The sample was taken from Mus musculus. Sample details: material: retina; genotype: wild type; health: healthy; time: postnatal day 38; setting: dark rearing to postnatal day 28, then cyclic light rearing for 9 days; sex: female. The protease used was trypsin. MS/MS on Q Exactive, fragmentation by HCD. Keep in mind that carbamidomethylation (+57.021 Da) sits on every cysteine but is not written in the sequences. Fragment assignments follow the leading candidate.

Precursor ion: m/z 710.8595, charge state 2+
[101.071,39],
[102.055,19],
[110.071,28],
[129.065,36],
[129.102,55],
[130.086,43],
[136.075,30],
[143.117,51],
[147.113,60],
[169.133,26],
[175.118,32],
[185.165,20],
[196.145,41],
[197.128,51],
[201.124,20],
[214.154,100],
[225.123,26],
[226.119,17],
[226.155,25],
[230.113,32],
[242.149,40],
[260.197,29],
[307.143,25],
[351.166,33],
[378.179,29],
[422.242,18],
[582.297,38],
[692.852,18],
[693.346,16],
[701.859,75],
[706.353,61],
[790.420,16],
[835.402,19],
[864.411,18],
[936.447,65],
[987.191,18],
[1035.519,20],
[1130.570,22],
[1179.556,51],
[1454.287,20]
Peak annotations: [(147.113, "y1"), (307.143, "y2"), (378.179, "y3"), (706.353, "y6"), (835.402, "y7"), (936.447, "y8"), (1035.519, "y9"), (1179.556, "y11"), (242.149, "b2"), (129.102, "y1-H2O"), (130.086, "y1-NH3"), (225.123, "b2-NH3"), (101.071, "a1"), (214.154, "a2"), (701.859, "parent-H2O++"), (201.124, "internal VT"), (102.055, "immonium E")]
Candidate: QIGSVTESLQACK - 0.50; QIGSVTESIQACK - 0.50
These differ only by I and L, which have the same mass.